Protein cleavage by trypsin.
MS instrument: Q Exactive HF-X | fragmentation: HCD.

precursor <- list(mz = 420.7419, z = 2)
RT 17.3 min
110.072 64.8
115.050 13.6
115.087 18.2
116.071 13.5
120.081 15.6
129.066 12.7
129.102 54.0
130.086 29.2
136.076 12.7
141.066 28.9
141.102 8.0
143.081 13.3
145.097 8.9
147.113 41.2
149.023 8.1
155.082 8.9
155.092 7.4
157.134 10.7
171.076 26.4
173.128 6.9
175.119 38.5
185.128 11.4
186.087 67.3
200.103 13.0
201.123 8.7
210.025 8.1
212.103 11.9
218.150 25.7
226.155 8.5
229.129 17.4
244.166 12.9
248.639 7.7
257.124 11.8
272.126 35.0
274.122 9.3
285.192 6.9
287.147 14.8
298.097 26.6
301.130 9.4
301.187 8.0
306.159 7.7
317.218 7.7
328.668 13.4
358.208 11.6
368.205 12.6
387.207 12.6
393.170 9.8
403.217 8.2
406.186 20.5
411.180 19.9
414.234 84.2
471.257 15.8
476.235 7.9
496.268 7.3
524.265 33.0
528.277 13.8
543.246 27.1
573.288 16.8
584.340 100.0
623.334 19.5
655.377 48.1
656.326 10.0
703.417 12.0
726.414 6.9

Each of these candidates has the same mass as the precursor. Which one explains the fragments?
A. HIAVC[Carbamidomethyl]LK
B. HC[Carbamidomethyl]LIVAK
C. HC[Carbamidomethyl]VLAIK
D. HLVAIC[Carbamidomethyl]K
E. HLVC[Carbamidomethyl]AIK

Answer: B
In terms of matched b and y ions, the counts are 2 for A, 8 for B, 3 for C, 2 for D and 2 for E.

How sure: secure
Ion assignments:
  147.113 y(1) +K
  218.150 y(2) +A
  317.218 y(3) +V
  703.417 y(6) +C[Carbamidomethyl]LI
  298.097 b(2) +HC[Carbamidomethyl]
  411.180 b(3) +L
  524.265 b(4) +I
  623.334 b(5) +V
  129.102 y(1)-18
  130.086 y(1)-17
  201.123 y(2)-17
  393.170 b(3)-18
  496.268 a(4)
  387.207 int. C[Carbamidomethyl]LI
  110.072 imm H